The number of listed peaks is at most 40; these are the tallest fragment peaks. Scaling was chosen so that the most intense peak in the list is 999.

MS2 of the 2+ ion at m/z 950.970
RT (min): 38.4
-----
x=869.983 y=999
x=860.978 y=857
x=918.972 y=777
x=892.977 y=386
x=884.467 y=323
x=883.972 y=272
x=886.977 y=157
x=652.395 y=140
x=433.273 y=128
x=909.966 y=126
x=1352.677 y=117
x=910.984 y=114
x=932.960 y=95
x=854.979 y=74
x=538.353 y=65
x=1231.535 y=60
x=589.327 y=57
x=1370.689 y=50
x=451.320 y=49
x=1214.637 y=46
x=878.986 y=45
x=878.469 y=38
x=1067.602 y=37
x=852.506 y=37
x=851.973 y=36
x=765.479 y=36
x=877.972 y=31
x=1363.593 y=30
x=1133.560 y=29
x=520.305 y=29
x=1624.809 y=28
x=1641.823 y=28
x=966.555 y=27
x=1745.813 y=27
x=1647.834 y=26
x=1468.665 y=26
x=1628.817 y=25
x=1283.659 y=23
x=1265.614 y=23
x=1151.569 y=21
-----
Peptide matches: {"[TMTpro]-QSS[Phospho]M[Oxidation]TNSINSK[TMTpro]": "very strong, 98%"}
Mods: a TMTpro tag on the N-terminus, phosphorylation on S3, oxidation on M4 and a TMTpro tag on K11
Elemental formula: C62[13C]14H132N17[15N]4O30PS
Share of listed intensity explained: 30%
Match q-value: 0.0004
Protein: Uncharacterized protein (PF3D7_0822900, Q8IB63)
Organism: Plasmodium falciparum
Marked peaks: y1 (451.320) | y2 (538.353) | y3 (652.395) | y4 (765.479) | y5 (852.506) | y6 (966.555) | y7 (1067.602) | y8 (1214.637) | y10 (1468.665) | b1 (433.273) | b2 (520.305) | b9 (1363.593) | y9-H3PO4 (1283.659) | y10-H3PO4 (1370.689) | b3-H3PO4 (589.327) | b8-H3PO4 (1151.569) | b8-H2O (1231.535) | b9-H3PO4 (1265.614) | prec-CH4SO^2 (918.972)

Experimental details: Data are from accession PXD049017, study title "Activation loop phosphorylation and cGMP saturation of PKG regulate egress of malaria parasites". The sample is from Plasmodium falciparum 3D7. The study examines how stimulation loop phosphorylation (T695) and cGMP binding regulate the Plasmodium falciparum cGMP-dependent protein kinase PKG during egress. Schizonts from a PKG-GFP control line and rapamycin-treated T695A and T695E mutant lines were synchronised with compound 2, released for 15 minutes, and profiled by TMTpro 18-plex phosphoproteomics. All conditions are mixed in each run. Saponin-lysed schizonts, urea extraction, LysC/trypsin digestion, TMTpro 18-plex labelling, SMOAC (TiO2 and Fe-NTA) phosphopeptide enrichment, high-pH reversed-phase fractionation; nanoLC on 50 cm EASY-Spray column, Orbitrap DDA with HCD MS2 and SPS MS3. Sample details: strain: 3D7; material: schizonts; treatment: compound 2 for 2 h then washout for 15 min; extract: phosphopeptides (SMOAC TiO2 and Fe-NTA), high pH reversed-phase fraction; tmt mix: PKG-GFP control, pkg T695A and pkg T695E lines (rapamycin treated), 3 biological x 2 technical replicates; fraction: 4. Proteolysis was carried out with trypsin. Instrument = Orbitrap Eclipse; fragmentation = CID.